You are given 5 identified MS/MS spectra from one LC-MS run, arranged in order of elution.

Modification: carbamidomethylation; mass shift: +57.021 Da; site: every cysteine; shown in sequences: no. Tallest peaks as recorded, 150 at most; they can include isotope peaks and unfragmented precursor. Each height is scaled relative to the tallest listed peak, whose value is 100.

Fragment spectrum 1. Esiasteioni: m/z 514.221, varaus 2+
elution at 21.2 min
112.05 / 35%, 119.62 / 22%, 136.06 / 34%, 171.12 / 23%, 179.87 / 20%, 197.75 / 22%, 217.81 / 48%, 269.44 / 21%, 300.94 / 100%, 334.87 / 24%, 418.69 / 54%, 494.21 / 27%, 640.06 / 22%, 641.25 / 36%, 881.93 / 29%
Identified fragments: y4 at 494.21 | y5 +M[+15.9949] at 641.25 | b2 +IG at 171.12
Best match: IGSEM[+15.9949]GM[+15.9949]DR (0.90)
Formula: C38H66N12O17S2
Observed mass: 1026.427 Da
Residues the ladder does not order: I1-G2, S3-E4, G6-R9

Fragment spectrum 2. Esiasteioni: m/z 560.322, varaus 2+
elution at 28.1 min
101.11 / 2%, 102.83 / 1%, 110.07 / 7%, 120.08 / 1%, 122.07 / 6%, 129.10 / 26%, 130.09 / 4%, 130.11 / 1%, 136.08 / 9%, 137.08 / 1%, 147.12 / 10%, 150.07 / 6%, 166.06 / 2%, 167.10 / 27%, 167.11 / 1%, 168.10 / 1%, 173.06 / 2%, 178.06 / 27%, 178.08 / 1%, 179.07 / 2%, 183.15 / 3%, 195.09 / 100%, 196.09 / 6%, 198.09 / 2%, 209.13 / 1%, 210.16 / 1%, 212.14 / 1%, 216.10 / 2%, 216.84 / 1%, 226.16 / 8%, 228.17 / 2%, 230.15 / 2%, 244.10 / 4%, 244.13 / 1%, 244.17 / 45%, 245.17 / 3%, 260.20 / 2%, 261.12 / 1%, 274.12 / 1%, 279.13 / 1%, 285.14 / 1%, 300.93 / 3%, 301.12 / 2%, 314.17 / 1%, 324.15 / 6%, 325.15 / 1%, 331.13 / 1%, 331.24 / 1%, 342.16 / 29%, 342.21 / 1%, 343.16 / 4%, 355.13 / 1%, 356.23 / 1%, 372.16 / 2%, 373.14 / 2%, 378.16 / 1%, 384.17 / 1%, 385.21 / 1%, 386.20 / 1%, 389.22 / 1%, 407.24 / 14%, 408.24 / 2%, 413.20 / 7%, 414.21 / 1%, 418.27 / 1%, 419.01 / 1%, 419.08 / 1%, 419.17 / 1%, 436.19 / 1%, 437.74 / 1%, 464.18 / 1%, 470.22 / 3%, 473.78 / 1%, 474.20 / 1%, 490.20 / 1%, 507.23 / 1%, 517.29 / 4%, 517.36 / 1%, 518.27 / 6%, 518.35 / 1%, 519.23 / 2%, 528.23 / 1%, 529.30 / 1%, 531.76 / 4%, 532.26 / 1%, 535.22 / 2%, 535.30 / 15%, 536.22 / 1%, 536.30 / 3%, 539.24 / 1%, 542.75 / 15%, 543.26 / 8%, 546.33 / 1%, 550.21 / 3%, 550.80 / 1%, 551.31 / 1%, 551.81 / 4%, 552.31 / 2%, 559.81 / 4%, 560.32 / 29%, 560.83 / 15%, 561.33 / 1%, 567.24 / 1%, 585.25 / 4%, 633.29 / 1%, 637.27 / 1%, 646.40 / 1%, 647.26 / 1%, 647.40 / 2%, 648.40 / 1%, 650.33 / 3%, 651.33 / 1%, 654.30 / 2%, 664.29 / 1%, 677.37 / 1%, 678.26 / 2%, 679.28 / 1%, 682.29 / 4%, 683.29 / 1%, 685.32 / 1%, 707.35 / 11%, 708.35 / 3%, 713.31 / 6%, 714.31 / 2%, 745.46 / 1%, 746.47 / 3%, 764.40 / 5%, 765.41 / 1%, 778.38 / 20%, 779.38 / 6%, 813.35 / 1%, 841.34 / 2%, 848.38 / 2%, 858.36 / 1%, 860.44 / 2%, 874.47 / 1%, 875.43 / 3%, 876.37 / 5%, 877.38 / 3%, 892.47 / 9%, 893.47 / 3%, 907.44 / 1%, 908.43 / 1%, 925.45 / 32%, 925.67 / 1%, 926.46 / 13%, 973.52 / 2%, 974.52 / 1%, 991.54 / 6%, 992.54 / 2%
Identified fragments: y1 +K at 147.12 | y2 +L at 260.20 | y3 +A at 331.24 | y4 +S at 418.27 | y5 +Q at 546.33 | y6 +M at 677.37 | y7 +S at 764.40 | y8 +Q at 892.47 | y9 +V at 991.54 | b2 +KV at 228.17 | b3 +Q at 356.23 | b8 at 860.44 | b9 +L at 973.52 | y1-H2O at 129.10 | y1-NH3 at 130.09 | y5-NH3 at 529.30 | y8-H2O at 874.47 | y8-NH3 at 875.43 | y8-H2O²⁺ at 437.74 | b2-H2O at 210.16 | b7-H2O²⁺ at 386.20 | a1 at 101.11 | p-H2O²⁺ at 551.31 | p-NH3²⁺ at 551.81 | p²⁺ at 560.32 | y1-H2O iso1 at 130.11 | y7 iso1 at 765.41 | y8 iso1 at 893.47 | b9 iso1 at 974.52 | y9 iso1 at 992.54
Best match: KVQSMQSALK (0.90)
Formula: C47H86N14O15S
Observed mass: 1118.629 Da
Residues the ladder does not order: none

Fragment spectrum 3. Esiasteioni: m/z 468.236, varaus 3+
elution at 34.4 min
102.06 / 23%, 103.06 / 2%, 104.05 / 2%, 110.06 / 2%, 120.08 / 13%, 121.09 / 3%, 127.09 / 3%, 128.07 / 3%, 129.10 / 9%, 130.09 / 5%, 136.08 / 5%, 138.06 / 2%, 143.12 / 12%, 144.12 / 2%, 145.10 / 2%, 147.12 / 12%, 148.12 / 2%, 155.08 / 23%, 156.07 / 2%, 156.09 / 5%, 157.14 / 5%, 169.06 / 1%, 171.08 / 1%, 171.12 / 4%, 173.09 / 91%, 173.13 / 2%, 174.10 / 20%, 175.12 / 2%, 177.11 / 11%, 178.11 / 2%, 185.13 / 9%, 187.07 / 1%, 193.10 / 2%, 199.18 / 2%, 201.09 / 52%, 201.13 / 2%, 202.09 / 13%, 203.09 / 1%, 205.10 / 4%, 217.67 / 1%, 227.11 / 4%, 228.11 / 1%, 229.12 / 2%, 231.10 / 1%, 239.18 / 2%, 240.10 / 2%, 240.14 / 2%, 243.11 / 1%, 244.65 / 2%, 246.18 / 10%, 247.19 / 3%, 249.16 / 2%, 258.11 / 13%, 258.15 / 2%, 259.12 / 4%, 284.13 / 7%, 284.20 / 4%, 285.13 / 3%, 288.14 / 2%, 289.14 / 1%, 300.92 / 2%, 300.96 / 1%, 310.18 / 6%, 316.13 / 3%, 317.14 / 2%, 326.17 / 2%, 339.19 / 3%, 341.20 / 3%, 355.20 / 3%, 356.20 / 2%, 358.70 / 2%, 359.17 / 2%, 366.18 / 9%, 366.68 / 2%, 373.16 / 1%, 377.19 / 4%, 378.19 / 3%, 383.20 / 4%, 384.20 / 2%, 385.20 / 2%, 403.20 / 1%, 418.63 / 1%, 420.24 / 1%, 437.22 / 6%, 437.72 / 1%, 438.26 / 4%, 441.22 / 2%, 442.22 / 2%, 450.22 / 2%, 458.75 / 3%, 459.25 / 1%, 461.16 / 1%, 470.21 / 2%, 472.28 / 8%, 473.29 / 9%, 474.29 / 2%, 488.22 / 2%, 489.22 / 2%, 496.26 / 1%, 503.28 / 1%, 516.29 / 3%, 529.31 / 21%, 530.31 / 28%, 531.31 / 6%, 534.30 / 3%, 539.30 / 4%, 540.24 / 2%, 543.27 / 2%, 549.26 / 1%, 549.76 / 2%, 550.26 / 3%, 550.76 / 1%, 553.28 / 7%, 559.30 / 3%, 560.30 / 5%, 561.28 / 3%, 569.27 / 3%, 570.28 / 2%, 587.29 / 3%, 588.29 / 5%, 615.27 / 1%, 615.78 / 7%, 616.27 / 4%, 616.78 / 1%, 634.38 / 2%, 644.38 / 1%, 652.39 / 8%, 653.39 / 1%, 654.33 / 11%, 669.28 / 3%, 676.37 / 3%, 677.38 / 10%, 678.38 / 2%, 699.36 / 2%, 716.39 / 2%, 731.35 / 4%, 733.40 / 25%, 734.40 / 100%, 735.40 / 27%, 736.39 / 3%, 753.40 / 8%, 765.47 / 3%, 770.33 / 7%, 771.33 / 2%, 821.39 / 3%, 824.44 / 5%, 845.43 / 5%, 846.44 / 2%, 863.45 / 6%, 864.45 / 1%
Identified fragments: y1 +K at 147.12 | y2 +Y at 310.18 | y4 +DD at 540.24 | y5 +E at 669.28 | y6 +T at 770.33 | b2 +EK at 258.15 | b4 +YI at 534.30 | y1-H2O at 129.10 | y1-NH3 at 130.09 | b2-H2O at 240.14 | b3-H2O at 403.20 | b4-H2O at 516.29 | a1 at 102.06 | int TEDD at 461.16 | Imm-Y at 136.08 | a1 iso1 at 103.06 | y1 iso1 at 148.12 | y6 iso1 at 771.33
Best match: EKYIVTEDDYK (0.99)
Formula: C63H95N13O23
Observed mass: 1401.686 Da
Residues the ladder does not order: E1-K2, Y3-I4
Probably co-isolated: AEGFGPEVK (2+, m/z 467.24): b2 at 201.09 | y2 at 246.18 | b3 at 258.11 | y4 at 472.28 | y5 at 529.31 | y6 at 676.37 | y7 at 733.40

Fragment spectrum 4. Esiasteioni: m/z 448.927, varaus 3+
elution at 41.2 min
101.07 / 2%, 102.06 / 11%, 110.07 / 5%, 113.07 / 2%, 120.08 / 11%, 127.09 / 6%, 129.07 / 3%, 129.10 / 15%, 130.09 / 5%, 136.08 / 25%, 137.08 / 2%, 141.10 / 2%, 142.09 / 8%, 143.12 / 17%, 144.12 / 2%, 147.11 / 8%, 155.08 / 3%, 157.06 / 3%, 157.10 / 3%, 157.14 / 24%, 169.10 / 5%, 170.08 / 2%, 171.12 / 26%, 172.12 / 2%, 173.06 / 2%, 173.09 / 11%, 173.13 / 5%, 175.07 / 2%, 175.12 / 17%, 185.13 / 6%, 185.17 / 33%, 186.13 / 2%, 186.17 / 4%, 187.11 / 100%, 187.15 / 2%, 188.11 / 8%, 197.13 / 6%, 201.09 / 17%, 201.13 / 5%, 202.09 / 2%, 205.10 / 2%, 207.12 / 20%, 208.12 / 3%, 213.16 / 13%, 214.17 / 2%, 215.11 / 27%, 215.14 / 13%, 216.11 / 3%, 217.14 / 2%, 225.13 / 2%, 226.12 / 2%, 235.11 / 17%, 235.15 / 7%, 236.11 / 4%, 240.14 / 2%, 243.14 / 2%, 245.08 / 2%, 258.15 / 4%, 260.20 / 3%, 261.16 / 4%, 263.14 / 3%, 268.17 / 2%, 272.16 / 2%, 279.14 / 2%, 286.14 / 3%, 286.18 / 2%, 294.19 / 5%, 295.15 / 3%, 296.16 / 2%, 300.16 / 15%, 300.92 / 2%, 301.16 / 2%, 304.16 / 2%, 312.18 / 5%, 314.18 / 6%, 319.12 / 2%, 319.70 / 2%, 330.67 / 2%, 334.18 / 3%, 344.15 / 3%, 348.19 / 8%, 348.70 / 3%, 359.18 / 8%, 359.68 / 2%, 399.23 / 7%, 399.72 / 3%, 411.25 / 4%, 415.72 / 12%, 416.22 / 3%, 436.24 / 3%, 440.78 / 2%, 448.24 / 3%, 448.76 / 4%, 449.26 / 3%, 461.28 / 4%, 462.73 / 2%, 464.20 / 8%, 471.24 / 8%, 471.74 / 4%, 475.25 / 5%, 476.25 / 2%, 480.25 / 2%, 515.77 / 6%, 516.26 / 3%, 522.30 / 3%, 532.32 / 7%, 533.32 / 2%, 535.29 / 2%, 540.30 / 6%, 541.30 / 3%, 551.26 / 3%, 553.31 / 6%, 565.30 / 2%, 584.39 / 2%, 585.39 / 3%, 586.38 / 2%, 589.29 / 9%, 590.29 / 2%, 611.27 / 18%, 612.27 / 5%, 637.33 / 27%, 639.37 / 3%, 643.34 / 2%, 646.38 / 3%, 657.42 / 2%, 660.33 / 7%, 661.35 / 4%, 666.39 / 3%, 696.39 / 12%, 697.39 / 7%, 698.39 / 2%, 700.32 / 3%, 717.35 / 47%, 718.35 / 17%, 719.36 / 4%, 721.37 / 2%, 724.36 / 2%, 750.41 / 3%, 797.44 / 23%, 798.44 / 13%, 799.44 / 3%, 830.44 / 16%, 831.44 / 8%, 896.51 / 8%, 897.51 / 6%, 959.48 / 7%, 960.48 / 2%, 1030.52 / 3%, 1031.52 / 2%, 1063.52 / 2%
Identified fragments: y1 +K at 147.11 | y2 +N at 261.16 | y3 +S at 348.19 | y4 +L at 461.28 | y5 +A at 532.32 | b2 +EA at 201.09 | b3 +I at 314.18 | y1-H2O at 129.10 | y1-NH3 at 130.09 | y5-NH3²⁺ at 258.15 | y6-H2O at 643.34 | b3-H2O at 296.16 | b5-H2O at 553.31 | b6-H2O at 666.39 | a1 at 102.06 | a2 at 173.09 | a3 at 286.18 | b2 iso1 at 202.09 | y5 iso1 at 533.32
Best match: EAIKEIEALSNK (0.90)
Formula: C58H101N15O21
Observed mass: 1343.759 Da
Residues the ladder does not order: E1-A2, K4-E7
Probably co-isolated: DVVAEIGANYHR (3+, m/z 448.57): y1 at 175.12 | b2 at 215.11 | y2 at 312.18 | y3 at 475.25 | y4 at 589.29 | y5 at 660.33 | y6 at 717.35 | y7 at 830.44 | y8 at 959.48 | y9 at 1030.52

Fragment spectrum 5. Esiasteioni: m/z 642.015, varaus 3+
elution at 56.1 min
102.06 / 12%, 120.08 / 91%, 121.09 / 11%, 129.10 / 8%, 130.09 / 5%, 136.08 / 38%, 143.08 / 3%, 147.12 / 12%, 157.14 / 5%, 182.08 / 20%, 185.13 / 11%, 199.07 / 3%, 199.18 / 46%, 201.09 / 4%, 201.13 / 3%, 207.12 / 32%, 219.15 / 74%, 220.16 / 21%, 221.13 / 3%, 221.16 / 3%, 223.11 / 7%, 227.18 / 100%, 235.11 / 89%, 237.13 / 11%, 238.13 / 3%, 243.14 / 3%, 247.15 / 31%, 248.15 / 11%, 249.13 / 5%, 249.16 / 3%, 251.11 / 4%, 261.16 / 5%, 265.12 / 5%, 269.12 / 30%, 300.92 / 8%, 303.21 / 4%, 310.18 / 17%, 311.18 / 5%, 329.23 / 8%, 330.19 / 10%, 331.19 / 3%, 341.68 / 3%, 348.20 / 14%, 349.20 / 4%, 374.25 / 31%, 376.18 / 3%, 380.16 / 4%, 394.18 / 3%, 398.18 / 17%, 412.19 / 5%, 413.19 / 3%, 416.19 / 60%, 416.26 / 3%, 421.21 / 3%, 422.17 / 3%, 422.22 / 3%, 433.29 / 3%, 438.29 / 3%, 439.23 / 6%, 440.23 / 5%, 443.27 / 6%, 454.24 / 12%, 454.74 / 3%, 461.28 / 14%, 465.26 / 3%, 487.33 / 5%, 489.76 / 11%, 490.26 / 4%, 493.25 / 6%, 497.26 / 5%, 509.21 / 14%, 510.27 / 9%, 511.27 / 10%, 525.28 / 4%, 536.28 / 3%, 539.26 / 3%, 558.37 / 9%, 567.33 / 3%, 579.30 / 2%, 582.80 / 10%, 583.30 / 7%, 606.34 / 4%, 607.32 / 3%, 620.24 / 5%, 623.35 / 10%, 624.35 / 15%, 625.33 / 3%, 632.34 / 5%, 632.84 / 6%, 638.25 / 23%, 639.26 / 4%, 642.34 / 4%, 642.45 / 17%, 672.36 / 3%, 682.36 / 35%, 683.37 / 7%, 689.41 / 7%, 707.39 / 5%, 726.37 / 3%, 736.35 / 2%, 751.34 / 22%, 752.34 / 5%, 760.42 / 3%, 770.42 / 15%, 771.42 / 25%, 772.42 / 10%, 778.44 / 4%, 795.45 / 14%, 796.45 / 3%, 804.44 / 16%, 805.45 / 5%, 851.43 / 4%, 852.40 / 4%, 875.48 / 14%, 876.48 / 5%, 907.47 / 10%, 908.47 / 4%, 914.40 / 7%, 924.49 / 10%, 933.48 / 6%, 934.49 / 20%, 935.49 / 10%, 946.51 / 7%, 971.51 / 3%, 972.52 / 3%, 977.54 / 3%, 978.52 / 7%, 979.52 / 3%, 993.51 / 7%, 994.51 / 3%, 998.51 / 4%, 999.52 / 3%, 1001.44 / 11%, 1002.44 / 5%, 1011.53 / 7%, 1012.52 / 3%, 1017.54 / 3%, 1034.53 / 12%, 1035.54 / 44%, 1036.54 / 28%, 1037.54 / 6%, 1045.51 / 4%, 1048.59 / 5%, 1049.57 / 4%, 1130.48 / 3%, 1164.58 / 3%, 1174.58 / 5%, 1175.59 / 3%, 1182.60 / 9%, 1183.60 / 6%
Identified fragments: y1 +K at 147.12 | y3 +GV at 303.21 | y4 +A at 374.25 | y5 +L at 487.33 | y6 +A at 558.37 | y7 +M at 689.41 | y8 +D at 804.44 | y9 +A at 875.48 | y10 +A at 946.51 | y11 +A at 1017.54 | b5 at 493.25 | b6 +L at 606.34 | b7 +T at 707.39 | b8 +A at 778.44 | b9 +E at 907.47 | b9²⁺ at 454.24 | b10 +A at 978.52 | b10²⁺ at 489.76 | b11 +A at 1049.57 | b11²⁺ at 525.28 | y1-H2O at 129.10 | y1-NH3 at 130.09 | y10-NH3²⁺ at 465.26 | b8-H2O at 760.42 | Imm-E at 102.06 | b9²⁺ iso1 at 454.74 | b10²⁺ iso1 at 490.26 | y8 iso1 at 805.45 | y9 iso1 at 876.48 | b9 iso1 at 908.47 | b10 iso1 at 979.52
Best match: NGLHALTAEAAADMALAGVK (0.90)
Formula: C82H138N24O27S
Observed mass: 1923.023 Da
Residues the ladder does not order: N1-A5, G18-V19
Probably co-isolated: RPALEDIESYLESCDK (3+, m/z 642.31): y3 at 422.17 | b4 at 438.29 | y4 at 509.21 | b5 at 567.33 | y5 at 638.25 | b6 at 682.36 | y6 at 751.34 | b7 at 795.45 | y7 at 914.40 | b8 at 924.49 | y8 at 1001.44 | y9 at 1130.48

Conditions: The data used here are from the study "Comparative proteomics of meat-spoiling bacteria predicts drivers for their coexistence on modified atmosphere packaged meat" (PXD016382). The sample: material: bacterial cells; medium: meat simulation medium; time: exponential growth phase. Proteins were cut into peptides with trypsin. Note that the data were acquired on Q Exactive HF-X with HCD fragmentation.